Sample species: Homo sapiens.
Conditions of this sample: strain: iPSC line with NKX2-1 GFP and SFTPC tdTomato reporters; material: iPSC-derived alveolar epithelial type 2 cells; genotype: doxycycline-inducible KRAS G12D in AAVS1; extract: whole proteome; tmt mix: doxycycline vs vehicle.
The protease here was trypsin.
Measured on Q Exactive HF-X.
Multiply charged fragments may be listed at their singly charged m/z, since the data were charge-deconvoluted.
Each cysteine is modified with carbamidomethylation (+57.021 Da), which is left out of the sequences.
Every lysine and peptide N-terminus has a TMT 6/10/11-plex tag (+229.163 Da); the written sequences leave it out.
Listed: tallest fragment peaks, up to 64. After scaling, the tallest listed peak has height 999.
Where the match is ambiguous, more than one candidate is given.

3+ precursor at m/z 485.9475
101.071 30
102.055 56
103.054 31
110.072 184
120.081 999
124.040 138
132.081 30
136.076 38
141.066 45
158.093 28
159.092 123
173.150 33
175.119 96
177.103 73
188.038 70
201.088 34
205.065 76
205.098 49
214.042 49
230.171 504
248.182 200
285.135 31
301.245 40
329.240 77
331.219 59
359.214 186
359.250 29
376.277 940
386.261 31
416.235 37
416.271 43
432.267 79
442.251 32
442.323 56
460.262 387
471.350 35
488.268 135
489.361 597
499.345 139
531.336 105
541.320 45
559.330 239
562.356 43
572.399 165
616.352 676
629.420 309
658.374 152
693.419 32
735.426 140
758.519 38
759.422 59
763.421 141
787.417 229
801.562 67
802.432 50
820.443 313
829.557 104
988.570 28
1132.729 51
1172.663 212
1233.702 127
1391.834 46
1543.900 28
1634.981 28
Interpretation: ETVGFGM[Oxidation]LK - firm
Mods: oxidation on M7 | Formula: C60[13C]8H112N12[15N]2O18S | Calculated mass: 1454.8209 Da | Precursor error: -0.1 ppm | Intensity explained: 68% | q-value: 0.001 | Source protein: Ragulator complex protein LAMTOR2 (LAMTOR2, Q9Y2Q5) | Species: Homo sapiens | Observed mass: 1454.821 Da | Order not shown by the fragments: none
Assignments:
m/z 102.055: imm(E)
m/z 120.081: imm(F)
m/z 177.103: internal-GF-CO
m/z 205.065: internal-GM[Oxidation]
m/z 205.098: internal-GF
m/z 230.171: whole tag
m/z 331.219: a1
m/z 359.214: b1
m/z 359.250: y1-NH3
m/z 376.277: y1
m/z 432.267: a2
m/z 442.251: b2-H2O
m/z 460.262: b2
m/z 471.350: y2-H2O
m/z 489.361: y2
m/z 531.336: a3
m/z 541.320: b3-H2O
m/z 559.330: b3
m/z 572.399: y3-CH4SO
m/z 616.352: b4
m/z 629.420: y4-CH4SO
m/z 693.419: y4
m/z 735.426: a5
m/z 763.421: b5
m/z 802.432: b6-H2O
m/z 820.443: b6